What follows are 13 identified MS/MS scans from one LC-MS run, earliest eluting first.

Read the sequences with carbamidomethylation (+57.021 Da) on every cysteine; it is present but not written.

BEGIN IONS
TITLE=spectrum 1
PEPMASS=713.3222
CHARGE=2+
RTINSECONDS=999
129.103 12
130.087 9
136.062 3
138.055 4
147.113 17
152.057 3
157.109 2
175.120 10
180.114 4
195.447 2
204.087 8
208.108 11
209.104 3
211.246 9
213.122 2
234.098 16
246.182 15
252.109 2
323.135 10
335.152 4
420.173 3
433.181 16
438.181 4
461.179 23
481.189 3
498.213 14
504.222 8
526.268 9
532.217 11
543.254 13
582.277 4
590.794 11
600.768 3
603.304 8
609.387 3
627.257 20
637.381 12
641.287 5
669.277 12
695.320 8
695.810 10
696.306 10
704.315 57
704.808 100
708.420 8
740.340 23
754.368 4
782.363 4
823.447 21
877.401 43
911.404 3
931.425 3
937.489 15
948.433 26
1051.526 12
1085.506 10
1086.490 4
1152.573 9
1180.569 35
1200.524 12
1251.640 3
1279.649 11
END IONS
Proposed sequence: QPDHAHIEYCR
Confidence: 0.99
Backbone bonds with an ion: 9 of 10 | Protein's organism: Brucella abortus
Ion assignments:
ion	m/z
y1+	175.120
y2+	335.152
y3+	498.213
y4+	627.257
y5+	740.340
y6+	877.401
y7+	948.433
y8+	1085.506
y8++	543.254
y9+	1200.524
y9++	600.768
y1-H2O+	157.109
y3-NH3+	481.189
y7-NH3+	931.425
b2-H2O+	208.108
b3-H2O+	323.135
b4-NH3+	461.179
b5-NH3+	532.217
b6-NH3+	669.277
b7-NH3+	782.363
b8-NH3+	911.404
p-H2O++	704.315
p-NH3++	704.808
int HA	209.104

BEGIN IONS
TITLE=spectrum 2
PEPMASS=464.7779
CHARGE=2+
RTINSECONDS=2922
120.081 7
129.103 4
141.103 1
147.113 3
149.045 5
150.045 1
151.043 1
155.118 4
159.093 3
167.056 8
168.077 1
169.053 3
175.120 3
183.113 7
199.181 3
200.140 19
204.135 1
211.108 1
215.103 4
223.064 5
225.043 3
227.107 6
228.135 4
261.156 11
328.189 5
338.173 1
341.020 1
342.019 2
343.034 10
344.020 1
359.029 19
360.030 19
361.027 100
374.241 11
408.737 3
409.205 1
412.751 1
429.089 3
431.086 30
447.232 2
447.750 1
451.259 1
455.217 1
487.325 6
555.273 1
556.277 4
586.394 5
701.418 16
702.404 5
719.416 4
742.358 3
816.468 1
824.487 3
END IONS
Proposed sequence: NLDVILGGK
Confidence: 0.99
Backbone bonds with an ion: 7 of 8 | Protein's organism: Brucella abortus
Ion assignments:
ion	m/z
y1+	147.113
y2+	204.135
y3+	261.156
y4+	374.241
y5+	487.325
y6+	586.394
y7+	701.418
b2+	228.135
y1-H2O+	129.103
b2-NH3+	211.108
a2+	200.140
int LDV	328.189

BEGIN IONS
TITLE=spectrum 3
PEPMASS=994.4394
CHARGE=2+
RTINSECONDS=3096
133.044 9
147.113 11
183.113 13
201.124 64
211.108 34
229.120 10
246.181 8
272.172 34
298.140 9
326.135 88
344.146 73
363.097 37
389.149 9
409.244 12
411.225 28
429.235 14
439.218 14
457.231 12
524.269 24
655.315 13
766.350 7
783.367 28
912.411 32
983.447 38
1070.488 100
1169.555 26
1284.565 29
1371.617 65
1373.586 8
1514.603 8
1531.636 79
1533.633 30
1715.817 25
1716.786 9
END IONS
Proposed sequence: EVDICSDVSAEQMDYVK
Confidence: 0.99
Backbone bonds with an ion: 15 of 16 | Protein's organism: Brucella abortus
Ion assignments:
ion	m/z
y1+	147.113
y2+	246.181
y3+	409.244
y4+	524.269
y5+	655.315
y6+	783.367
y7+	912.411
y8+	983.447
y9+	1070.488
y10+	1169.555
y11+	1284.565
y12+	1371.617
y13+	1531.636
b2+	229.120
b3+	344.146
b4+	457.231
y6-NH3+	766.350
y13-NH3+	1514.603
b2-H2O+	211.108
b3-H2O+	326.135
b4-H2O+	439.218
a2+	201.124
a4+	429.235
int CSD	363.097
int DIC	389.149
imm C(cam)	133.044

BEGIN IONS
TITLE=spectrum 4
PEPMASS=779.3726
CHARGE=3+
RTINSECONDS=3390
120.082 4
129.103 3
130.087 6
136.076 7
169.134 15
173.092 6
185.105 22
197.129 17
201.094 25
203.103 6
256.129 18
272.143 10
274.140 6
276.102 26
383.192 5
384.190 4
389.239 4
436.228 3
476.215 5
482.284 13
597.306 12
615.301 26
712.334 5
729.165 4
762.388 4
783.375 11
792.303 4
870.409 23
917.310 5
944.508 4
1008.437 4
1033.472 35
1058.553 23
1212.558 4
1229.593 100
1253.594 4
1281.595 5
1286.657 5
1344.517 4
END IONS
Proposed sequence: TTAAGMFAEAGVPVYSADDAVHR
Confidence: 0.90
Backbone bonds with an ion: 10 of 22 | Protein's organism: Brucella abortus
Ion assignments:
ion	m/z
y4+	482.284
y5+	597.306
y6+	712.334
y7+	783.375
y8+	870.409
y9+	1033.472
y11+	1229.593
y11++	615.301
b2+	203.103
b3+	274.140
b11+	1008.437
y11-NH3+	1212.558
b3-H2O+	256.129
b5-H2O+	384.190
int VP-CO	169.134
int TA	173.092
int VP	197.129
imm F	120.082
imm Y	136.076

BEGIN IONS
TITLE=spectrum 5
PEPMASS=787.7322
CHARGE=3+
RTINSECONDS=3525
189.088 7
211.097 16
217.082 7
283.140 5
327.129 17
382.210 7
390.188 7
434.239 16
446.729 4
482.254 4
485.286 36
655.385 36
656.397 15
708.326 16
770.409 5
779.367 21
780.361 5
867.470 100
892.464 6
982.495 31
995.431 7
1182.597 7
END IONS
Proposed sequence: SEPNDPNAVALATVDPDGLPNVR
Confidence: 0.90
Backbone bonds with an ion: 8 of 22 | Protein's organism: Brucella abortus
Ion assignments:
ion	m/z
y4+	485.286
y6+	655.385
y7+	770.409
y8+	867.470
y8++	434.239
y9+	982.495
y11+	1182.597
b2+	217.082
b10+	995.431
a2+	189.088
int PNA	283.140
int PND	327.129
int PNAV	382.210

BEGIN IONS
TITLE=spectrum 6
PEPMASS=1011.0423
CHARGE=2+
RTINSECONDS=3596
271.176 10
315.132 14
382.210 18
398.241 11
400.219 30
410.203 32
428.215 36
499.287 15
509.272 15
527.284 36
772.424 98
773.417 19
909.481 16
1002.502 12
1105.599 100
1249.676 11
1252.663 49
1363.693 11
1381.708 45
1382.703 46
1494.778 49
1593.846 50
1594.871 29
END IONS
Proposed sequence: EAGGIVIEFPVHPIQETGK
Confidence: 0.90
Backbone bonds with an ion: 8 of 18 | Protein's organism: Brucella abortus
Ion assignments:
ion	m/z
y7+	772.424
y8+	909.481
y10+	1105.599
y11+	1252.663
y12+	1381.708
y13+	1494.778
y14+	1593.846
b4+	315.132
b5+	428.215
b6+	527.284
b12+	1249.676
y12-H2O+	1363.693
b5-H2O+	410.203
b6-H2O+	509.272
a5+	400.219
a6+	499.287
y12+ M+1	1382.703

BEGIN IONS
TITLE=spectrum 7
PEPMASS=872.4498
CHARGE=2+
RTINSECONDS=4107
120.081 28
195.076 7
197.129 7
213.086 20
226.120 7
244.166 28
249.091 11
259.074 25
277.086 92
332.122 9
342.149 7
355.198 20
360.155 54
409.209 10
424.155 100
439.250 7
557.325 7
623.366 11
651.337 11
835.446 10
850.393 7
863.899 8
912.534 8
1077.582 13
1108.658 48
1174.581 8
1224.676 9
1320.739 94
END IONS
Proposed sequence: M(+15.99)EFPDPVIEIAIEPK
Confidence: 0.90
Backbone bonds with an ion: 6 of 14 | Protein's organism: Brucella abortus
Ion assignments:
ion	m/z
y2+	244.166
y5+	557.325
y8+	912.534
y10+	1108.658
y12+	1320.739
b2+	277.086
b3+	424.155
y3-H2O+	355.198
b2-CH4SO+	213.086
b2-H2O+	259.074
b3-CH4SO+	360.155
a2+	249.091
int PV	197.129
int PDPV	409.209
int PDPVIE	651.337
imm F	120.081

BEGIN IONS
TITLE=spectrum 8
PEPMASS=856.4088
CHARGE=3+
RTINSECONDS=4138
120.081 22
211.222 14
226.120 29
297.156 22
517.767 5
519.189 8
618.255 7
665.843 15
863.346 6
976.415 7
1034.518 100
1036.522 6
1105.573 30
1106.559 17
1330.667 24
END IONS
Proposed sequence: M(+15.99)NQEVMNLFNPQAPAQTFDSIR
Confidence: 0.90
Backbone bonds with an ion: 7 of 21 | Protein's organism: Brucella abortus
Ion assignments:
ion	m/z
y9+	1034.518
y9++	517.767
y10+	1105.573
y12+	1330.667
y12++	665.843
b4+	519.189
b5+	618.255
b7+	863.346
b8+	976.415
int PQ	226.120
int PQA	297.156
imm F	120.081

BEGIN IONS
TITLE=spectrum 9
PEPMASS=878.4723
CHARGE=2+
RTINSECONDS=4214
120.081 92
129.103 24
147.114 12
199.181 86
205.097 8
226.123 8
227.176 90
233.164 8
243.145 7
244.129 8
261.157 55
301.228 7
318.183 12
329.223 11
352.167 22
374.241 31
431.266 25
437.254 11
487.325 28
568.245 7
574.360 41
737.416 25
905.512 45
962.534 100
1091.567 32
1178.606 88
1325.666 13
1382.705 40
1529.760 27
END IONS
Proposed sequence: ILFGFSEGPAYSIINK
Confidence: 0.99
Backbone bonds with an ion: 13 of 15 | Protein's organism: Brucella abortus
Ion assignments:
ion	m/z
y1+	147.114
y2+	261.157
y4+	487.325
y5+	574.360
y6+	737.416
y8+	905.512
y9+	962.534
y10+	1091.567
y11+	1178.606
y12+	1325.666
y14+	1529.760
b2+	227.176
b3+	374.241
b4+	431.266
b13+	1382.705
y1-H2O+	129.103
y2-H2O+	243.145
y2-NH3+	244.129
a2+	199.181
int FG	205.097
int LFG	318.183
int FGF	352.167
imm F	120.081

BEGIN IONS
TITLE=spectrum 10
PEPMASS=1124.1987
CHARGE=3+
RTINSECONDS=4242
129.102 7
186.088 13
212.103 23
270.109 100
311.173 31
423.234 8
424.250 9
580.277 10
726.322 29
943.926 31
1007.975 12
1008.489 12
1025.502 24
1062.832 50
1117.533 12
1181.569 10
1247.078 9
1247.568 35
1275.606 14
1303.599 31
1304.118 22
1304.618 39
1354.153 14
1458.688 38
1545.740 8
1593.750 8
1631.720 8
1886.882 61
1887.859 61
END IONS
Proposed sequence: ANPGDPNVIMEAFKPGTGPSDSYSVIGMDTFR
Confidence: 0.90
Backbone bonds with an ion: 12 of 31 | Protein's organism: Brucella abortus
Ion assignments:
ion	m/z
y3+	423.234
y6+	726.322
y9+	1025.502
y11+	1275.606
y15+	1631.720
y18+	1886.882
y18++	943.926
y19++	1007.975
y22++	1181.569
y23++	1247.078
y24++	1303.599
y27++	1458.688
b2+	186.088
y9-NH3+	1008.489
int NP	212.103
int PGD	270.109
int PNV	311.173

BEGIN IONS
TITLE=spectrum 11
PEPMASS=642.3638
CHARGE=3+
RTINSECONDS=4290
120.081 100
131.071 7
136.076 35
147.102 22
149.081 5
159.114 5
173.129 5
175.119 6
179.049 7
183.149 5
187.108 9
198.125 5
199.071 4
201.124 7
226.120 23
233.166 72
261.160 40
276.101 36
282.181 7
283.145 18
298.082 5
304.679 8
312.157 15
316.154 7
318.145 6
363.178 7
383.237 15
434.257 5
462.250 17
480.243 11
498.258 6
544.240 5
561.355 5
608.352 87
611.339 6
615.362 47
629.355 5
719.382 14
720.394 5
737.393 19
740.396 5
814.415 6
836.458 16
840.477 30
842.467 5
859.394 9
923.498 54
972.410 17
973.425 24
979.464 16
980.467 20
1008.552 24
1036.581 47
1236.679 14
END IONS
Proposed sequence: FLLSVESILSVEPGAHVK
Confidence: 0.90
Backbone bonds with an ion: 8 of 17 | Protein's organism: Brucella abortus
Ion assignments:
ion	m/z
y3+	383.237
y6+	608.352
y6++	304.679
y7+	737.393
y8+	836.458
y9+	923.498
y9++	462.250
y10+	1036.581
y12+	1236.679
b2+	261.160
y7-H2O+	719.382
a2+	233.166
int SV-CO	159.114
int LS-CO	173.129
int SV	187.108
int LS	201.124
int PGA	226.120
int PGAH	363.178
imm F	120.081

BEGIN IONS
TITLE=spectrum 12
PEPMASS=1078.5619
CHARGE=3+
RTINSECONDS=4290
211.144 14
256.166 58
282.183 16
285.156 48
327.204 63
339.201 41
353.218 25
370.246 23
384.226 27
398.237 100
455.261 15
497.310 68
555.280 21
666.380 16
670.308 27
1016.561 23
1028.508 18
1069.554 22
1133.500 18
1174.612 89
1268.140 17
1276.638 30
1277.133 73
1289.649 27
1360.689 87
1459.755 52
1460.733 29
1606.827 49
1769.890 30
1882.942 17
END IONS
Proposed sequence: AALAAVANPLQTDDLYFVADGTGGHVFSATLK
Confidence: 0.90
Backbone bonds with an ion: 13 of 31 | Protein's organism: Brucella abortus
Ion assignments:
ion	m/z
y6+	666.380
y10+	1016.561
y12+	1174.612
y13+	1289.649
y14+	1360.689
y15+	1459.755
y16+	1606.827
y17+	1769.890
y24++	1276.638
b3+	256.166
b4+	327.204
b5+	398.237
b6+	497.310
y24-NH3++	1268.140
a5+	370.246
int PL	211.144
int VAN	285.156
int PLQ	339.201
int PLQTD	555.280
int PLQTDD	670.308
y24++ M+1	1277.133

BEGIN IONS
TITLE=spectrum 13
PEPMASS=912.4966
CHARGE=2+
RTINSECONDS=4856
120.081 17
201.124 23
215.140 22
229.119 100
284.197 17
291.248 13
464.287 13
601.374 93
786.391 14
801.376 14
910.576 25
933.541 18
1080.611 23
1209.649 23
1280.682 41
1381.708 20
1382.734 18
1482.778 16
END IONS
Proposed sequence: VELTTAEFNLLEAFVK
Confidence: 0.90
Backbone bonds with an ion: 7 of 15 | Protein's organism: Brucella abortus
Ion assignments:
ion	m/z
y4+	464.287
y8+	933.541
y9+	1080.611
y10+	1209.649
y11+	1280.682
y13+	1482.778
b2+	229.119
a2+	201.124
int LT	215.140
imm F	120.081

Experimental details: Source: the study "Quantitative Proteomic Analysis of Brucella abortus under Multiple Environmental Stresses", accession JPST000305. Taxon: Brucella abortus. Digest: trypsin. The instrument used was Q Exactive.